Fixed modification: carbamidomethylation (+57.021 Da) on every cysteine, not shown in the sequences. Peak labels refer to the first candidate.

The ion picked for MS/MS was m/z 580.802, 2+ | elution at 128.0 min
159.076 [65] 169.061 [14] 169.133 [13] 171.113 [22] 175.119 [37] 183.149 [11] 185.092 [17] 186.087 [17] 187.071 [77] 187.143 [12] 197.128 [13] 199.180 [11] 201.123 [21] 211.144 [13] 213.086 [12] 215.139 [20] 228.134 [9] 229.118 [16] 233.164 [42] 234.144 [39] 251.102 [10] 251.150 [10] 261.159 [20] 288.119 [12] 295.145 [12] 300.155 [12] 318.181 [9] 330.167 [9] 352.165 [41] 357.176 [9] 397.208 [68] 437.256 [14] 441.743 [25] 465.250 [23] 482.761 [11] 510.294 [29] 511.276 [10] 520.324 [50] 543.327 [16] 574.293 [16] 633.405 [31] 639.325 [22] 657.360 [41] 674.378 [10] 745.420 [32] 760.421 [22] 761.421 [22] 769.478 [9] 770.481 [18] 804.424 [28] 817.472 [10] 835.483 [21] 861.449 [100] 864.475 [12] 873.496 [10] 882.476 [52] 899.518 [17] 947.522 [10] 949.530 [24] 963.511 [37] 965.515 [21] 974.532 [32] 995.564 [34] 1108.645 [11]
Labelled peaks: 159.076 (a2), 169.061 (b2-H2O), 187.071 (b2), 234.144 (y2), 300.155 (b3), 318.181 (internal LGF), 352.165 (internal GFF), 357.176 (b4), 397.208 (y3), 465.250 (internal LGFF), 510.294 (y4), 657.360 (y5), 804.424 (y6), 861.449 (y7), 974.532 (y8)
Candidate peptides:
1. GELGFFIYSK - very high
Mods: none | Molecular formula: C57H81N11O15 | Bonds covered: 7 of 9 | Source protein: NADH-quinone oxidoreductase subunit C/D 2 (nuoC2, O67335) | Residues: 528-537 | Species: Aquifex aeolicus | Measured neutral mass: 1159.589 Da | Residues the ladder does not order: G1-E2, S9-K10

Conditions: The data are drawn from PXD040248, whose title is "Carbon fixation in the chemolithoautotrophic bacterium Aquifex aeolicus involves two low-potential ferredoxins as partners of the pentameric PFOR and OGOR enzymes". The sample analysed here came from Aquifex aeolicus. Conditions of this sample: strain: VF5; material: cells; medium: SME mineral medium with thiosulfate under H2/CO2; time: late exponential phase; extract: total protein extract (5% SDS), S-Trap digestion. Enzymatic digestion was performed using trypsin. Run on Q Exactive, fragmented with HCD.